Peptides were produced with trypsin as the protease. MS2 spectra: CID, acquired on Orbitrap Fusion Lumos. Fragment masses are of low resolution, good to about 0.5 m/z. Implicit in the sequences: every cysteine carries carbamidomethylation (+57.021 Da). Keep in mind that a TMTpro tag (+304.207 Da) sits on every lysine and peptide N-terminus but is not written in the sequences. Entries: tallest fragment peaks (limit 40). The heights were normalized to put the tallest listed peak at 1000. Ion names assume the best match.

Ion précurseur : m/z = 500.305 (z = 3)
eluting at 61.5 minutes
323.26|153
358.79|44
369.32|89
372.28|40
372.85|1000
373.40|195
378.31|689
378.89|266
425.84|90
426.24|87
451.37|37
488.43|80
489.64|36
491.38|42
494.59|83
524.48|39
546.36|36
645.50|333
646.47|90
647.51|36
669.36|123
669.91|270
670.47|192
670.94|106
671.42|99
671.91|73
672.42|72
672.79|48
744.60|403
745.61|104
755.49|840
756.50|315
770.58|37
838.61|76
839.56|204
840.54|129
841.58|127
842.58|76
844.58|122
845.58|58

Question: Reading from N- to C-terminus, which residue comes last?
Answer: That is arginine (R).

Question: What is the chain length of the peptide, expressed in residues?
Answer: It has 11 residues.

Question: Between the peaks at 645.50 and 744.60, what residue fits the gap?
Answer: The gap comes to 99.10. The residue that fits is valine (V), residue mass 99.07.

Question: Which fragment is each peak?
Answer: b4++ = 372.85; y7++ = 378.31; y4 = 488.43; parent-H2O+++ = 494.59; b2 = 546.36; b3 = 645.50; b3 13C = 646.47; b4 = 744.60; b4 13C = 745.61; y7 = 755.49; y7 13C = 756.50

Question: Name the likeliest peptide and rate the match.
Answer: LQVVPVAANQR (prob. 0.99)

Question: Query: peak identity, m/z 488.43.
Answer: What appears at m/z 488.43 is y4, namely the last 4 residues (ANQR), charge 1+.

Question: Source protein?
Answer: Tenascin-X (TNXB, P22105), residues 3396 to 3406.

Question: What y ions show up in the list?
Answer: y4 and y7.

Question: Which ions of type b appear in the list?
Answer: b2, b3 and b4.